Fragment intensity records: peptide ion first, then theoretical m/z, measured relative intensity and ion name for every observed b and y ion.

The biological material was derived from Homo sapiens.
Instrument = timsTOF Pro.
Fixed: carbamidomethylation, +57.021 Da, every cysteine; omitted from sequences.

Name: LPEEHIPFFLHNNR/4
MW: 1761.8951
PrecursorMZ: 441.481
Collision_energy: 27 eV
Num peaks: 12
270.635 70 y4²⁺
303.648 100 b5²⁺
403.205 74 y3
469.229 36 b4
522.772 82 y8²⁺
540.264 98 y4
606.288 85 b5
653.348 94 y5
800.416 18 y6
947.485 61 y7
1044.537 38 y8
1157.621 15 y9

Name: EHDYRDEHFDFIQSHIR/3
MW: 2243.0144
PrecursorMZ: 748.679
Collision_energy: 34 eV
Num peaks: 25
267.109 37 b2
288.203 43 y2
377.222 64 y6²⁺
382.136 28 b3
450.756 18 y7²⁺
512.294 58 y4
541.718 100 b8²⁺
581.804 58 y9²⁺
615.252 81 b9²⁺
640.353 44 y5
672.766 21 b10²⁺
714.855 90 y11²⁺
746.300 9 b11²⁺
753.437 55 y6
802.842 85 b12²⁺
816.327 87 b6
866.871 32 b13²⁺
900.505 63 y7
931.950 20 y14²⁺
945.370 41 b7
978.917 19 b15²⁺
989.464 51 y15²⁺
1015.532 50 y8
1057.993 30 y16²⁺
1162.600 9 y9

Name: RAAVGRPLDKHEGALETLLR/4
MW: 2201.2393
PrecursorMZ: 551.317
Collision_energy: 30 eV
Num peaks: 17
398.251 43 b4
401.287 43 y3
468.772 46 b9²⁺
502.335 100 y4
532.820 11 b10²⁺
569.814 91 y10²⁺
601.349 45 b11²⁺
631.377 68 y5
665.871 9 b12²⁺
691.375 48 y12²⁺
729.900 70 b14²⁺
744.461 39 y6
796.444 29 y14²⁺
815.499 22 y7
872.520 36 y8
936.537 10 b9
1001.563 58 y9

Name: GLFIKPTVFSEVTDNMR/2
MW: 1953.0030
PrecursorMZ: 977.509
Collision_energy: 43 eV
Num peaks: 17
318.181 100 b3
420.202 12 y3
431.265 58 b4
535.229 18 y4
559.360 29 b5
636.277 15 y5
656.413 18 b6
735.345 11 y6
757.461 16 b7
856.529 26 b8
864.388 37 y7
951.420 12 y8
1003.598 48 b9
1098.488 6 y9
1298.604 13 y11
1395.657 27 y12
1523.752 11 y13

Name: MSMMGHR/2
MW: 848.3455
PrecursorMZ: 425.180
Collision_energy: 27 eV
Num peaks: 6
312.178 20 y2
350.120 43 b3
369.199 46 y3
500.240 62 y4
538.182 6 b5
631.280 100 y5

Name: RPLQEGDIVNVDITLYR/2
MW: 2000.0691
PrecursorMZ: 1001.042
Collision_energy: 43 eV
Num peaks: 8
552.314 14 y4
665.398 71 y5
780.425 51 y6
796.395 100 b7
909.479 17 b8
993.536 62 y8
1122.590 14 b10
1205.689 36 y10